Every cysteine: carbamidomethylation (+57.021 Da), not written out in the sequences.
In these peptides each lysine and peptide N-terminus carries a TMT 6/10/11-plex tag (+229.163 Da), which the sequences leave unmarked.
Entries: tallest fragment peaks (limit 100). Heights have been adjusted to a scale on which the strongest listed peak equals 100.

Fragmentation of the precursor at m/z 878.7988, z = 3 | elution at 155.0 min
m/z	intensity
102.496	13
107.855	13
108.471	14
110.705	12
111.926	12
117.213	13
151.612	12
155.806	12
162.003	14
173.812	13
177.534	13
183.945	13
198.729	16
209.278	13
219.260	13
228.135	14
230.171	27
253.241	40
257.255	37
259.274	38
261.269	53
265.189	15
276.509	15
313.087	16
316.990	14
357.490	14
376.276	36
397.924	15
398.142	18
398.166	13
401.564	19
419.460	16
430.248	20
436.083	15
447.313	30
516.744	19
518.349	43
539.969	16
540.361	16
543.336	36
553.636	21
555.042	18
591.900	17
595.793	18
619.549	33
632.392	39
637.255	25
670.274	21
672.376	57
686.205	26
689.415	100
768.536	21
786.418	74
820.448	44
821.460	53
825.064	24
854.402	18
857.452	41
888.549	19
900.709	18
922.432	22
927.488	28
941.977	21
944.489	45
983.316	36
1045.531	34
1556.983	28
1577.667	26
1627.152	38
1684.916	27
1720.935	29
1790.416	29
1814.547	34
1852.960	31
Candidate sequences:
* EALENASTNTEVLNVMGNAAK 99%
Formula: C105[13C]8H190N28[15N]2O39S
Explained intensity: 33%
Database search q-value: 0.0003
Species: Mytilus galloprovincialis
Observed mass: 2633.375 Da
Residues whose order the peaks leave open: E1-A2, N9-V15
Fragment assignments:
230.171 → tag ion
376.276 → y1
430.248 → b2
447.313 → y2
518.349 → y3
543.336 → b3
632.392 → y4
672.376 → b4
689.415 → y5
786.418 → b5
820.448 → y6
857.452 → b6
944.489 → b7
1045.531 → b8

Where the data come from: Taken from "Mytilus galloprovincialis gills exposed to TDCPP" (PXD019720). organism=Mytilus galloprovincialis. The digestion used trypsin. The measurements were made on LTQ Orbitrap Elite.